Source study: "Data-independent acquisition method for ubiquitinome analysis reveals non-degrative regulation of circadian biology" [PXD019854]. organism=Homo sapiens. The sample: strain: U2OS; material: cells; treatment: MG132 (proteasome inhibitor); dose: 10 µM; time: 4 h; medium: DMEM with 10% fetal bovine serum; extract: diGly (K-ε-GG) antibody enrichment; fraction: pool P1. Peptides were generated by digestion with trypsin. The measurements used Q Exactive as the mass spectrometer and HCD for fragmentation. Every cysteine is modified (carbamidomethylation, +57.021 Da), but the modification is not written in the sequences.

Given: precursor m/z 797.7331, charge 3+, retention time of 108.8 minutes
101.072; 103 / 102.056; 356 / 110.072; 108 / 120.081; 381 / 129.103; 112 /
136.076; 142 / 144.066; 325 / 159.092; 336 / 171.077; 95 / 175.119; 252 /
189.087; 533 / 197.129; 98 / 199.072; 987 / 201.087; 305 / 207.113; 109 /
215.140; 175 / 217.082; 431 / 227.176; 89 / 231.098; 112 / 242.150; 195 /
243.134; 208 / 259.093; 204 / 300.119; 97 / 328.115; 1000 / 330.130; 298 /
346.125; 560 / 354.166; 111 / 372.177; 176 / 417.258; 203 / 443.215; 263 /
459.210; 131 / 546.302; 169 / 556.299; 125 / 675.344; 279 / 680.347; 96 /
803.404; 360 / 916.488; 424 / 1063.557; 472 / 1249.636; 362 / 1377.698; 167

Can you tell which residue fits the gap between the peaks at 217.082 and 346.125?
They sit 129.043 apart, and that matches glutamate (E) (residue mass 129.043).

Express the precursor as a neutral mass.
With 1.00728 as the proton mass, (m/z − 1.00728) × 3 = 2390.177 Da.

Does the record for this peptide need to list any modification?
Yes. Reportable: a diglycine remnant of ubiquitin on K17.

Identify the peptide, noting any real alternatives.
{"DTELAEELLQWFLQEEK[GG]R": "99%"}

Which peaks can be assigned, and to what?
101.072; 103 imm(Q) / 102.056; 356 imm(E) / 110.072; 108 n/a / 120.081; 381 imm(F) / 129.103; 112 n/a /
136.076; 142 n/a / 144.066; 325 n/a / 159.092; 336 imm(W) / 171.077; 95 n/a / 175.119; 252 y1 /
189.087; 533 a2 / 197.129; 98 n/a / 199.072; 987 b2-H2O / 201.087; 305 int(AE) / 207.113; 109 n/a /
215.140; 175 int(EL-CO) / 217.082; 431 b2 / 227.176; 89 int(LL) / 231.098; 112 int(TE) / 242.150; 195 int(LQ) /
243.134; 208 int(EL) / 259.093; 204 int(EE) / 300.119; 97 n/a / 328.115; 1000 b3-H2O / 330.130; 298 int(AEE) /
346.125; 560 b3 / 354.166; 111 int(EEL-H2O) / 372.177; 176 int(EEL) / 417.258; 203 y2 / 443.215; 263 int(ELAE) /
459.210; 131 b4 / 546.302; 169 y3 / 556.299; 125 n/a / 675.344; 279 y4 / 680.347; 96 y9-H2O++ /
803.404; 360 y5 / 916.488; 424 y6 / 1063.557; 472 y7 / 1249.636; 362 y8 / 1377.698; 167 y9

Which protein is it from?
Clathrin heavy chain 1 (CLTC, Q00610), residues 1546 to 1563.